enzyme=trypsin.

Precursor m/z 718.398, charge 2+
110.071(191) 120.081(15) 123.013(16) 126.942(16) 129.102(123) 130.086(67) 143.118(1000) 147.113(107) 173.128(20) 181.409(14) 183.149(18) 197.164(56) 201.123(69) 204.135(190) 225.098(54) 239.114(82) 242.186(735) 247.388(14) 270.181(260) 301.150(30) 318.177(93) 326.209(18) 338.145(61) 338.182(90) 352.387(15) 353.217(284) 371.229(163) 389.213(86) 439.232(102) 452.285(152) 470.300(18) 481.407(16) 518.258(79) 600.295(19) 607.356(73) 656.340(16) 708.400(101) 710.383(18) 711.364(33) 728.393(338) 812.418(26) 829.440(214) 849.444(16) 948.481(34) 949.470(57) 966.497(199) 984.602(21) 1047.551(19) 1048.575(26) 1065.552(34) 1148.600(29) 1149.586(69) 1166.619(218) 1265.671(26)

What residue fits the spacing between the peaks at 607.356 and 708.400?
Observed 101.044, residue mass 101.048, matched to threonine (T).

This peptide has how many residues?
13 residues in total.

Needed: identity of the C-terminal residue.
Lysine, written K.

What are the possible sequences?
[+57.0215]-LVTVHTPIEANGK (good)

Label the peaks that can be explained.
110.071	immonium H
129.102	y1-H2O
130.086	y1-NH3
143.118	a1
147.113	y1
173.128	internal-VT-CO
201.123	internal-VT
204.135	y2
239.114	internal-HT
242.186	a2
270.181	b2
301.150	y3-NH3
318.177	y3
338.182	internal-TVH
353.217	b3-H2O
371.229	b3
389.213	y4
439.232	internal-TVHT
452.285	b4-H2O
470.300	b4
518.258	y5
607.356	b5
708.400	b6
710.383	y7-H2O
711.364	y7-NH3
728.393	y7
812.418	y8-NH3
829.440	y8
948.481	y9-H2O
949.470	y9-NH3
966.497	y9
1047.551	y10-H2O
1065.552	y10
1148.600	y11-H2O
1149.586	y11-NH3
1166.619	y11
1265.671	y12

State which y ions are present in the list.
y1, y2, y3, y4, y5, y7, y8, y9, y10, y11 and y12.

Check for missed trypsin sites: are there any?
No site was missed.

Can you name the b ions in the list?
b2, b3, b4, b5 and b6.

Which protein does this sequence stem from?
Urease subunit alpha (ureA, P14916, Helicobacter pylori), residues 93 to 105.